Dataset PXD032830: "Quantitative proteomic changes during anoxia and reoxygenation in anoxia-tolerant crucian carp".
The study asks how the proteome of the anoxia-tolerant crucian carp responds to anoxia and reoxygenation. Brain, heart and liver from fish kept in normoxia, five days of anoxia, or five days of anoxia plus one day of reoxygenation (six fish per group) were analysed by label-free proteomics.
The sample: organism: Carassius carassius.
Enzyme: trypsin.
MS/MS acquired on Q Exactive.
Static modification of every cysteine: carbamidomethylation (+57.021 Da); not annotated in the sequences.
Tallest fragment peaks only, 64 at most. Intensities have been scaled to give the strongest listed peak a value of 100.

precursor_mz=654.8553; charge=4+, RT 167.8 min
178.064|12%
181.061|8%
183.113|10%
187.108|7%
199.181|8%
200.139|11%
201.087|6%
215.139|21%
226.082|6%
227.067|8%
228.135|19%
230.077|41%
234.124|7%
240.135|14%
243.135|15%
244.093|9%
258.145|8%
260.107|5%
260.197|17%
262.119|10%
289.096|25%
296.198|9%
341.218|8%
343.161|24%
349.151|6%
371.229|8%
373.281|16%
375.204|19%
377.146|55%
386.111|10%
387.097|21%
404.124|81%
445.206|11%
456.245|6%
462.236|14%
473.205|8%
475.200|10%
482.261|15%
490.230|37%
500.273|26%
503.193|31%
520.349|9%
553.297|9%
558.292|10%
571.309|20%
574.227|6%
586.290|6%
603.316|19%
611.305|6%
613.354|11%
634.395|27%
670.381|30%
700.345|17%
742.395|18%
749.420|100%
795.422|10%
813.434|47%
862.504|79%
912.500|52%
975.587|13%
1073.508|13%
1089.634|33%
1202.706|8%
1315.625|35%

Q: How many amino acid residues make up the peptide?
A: The peptide is 22 residues long.

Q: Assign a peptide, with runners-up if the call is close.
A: {"IEKELEAVCQDVLNLLDNFLIK": "confident, 99%"}

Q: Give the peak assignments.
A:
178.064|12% unassigned
181.061|8% unassigned
183.113|10% unassigned
187.108|7% unassigned
199.181|8% unassigned
200.139|11% internal LN-CO
201.087|6% internal EA
215.139|21% a2
226.082|6% unassigned
227.067|8% unassigned
228.135|19% internal LN
230.077|41% internal DN
234.124|7% internal NF-CO
240.135|14% internal EK-H2O
243.135|15% b2
244.093|9% internal QD
258.145|8% internal EK
260.107|5% internal VC
260.197|17% y2
262.119|10% internal NF
289.096|25% internal CQ
296.198|9% unassigned
341.218|8% internal LNL
343.161|24% internal QDV
349.151|6% unassigned
371.229|8% b3
373.281|16% y3
375.204|19% internal NFL
377.146|55% internal DNF
386.111|10% unassigned
387.097|21% unassigned
404.124|81% internal CQD
445.206|11% unassigned
456.245|6% internal QDVL
462.236|14% unassigned
473.205|8% unassigned
475.200|10% unassigned
482.261|15% b4-H2O
490.230|37% internal LDNF
500.273|26% b4
503.193|31% internal VCQD
520.349|9% y4
553.297|9% unassigned
558.292|10% unassigned
571.309|20% unassigned
574.227|6% unassigned
586.290|6% unassigned
603.316|19% unassigned
611.305|6% unassigned
613.354|11% b5
634.395|27% y5
670.381|30% unassigned
700.345|17% unassigned
742.395|18% b6
749.420|100% y6
795.422|10% b7-H2O
813.434|47% b7
862.504|79% y7
912.500|52% b8
975.587|13% y8
1073.508|13% unassigned
1089.634|33% y9
1202.706|8% y10
1315.625|35% b11

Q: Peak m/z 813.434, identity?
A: m/z: 813.434 | Ion: b7 | Description: the first 7 residues (IEKELEA), charge 1+

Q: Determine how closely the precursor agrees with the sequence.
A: The error is +1.5 ppm, given a calculated m/z of 654.8543.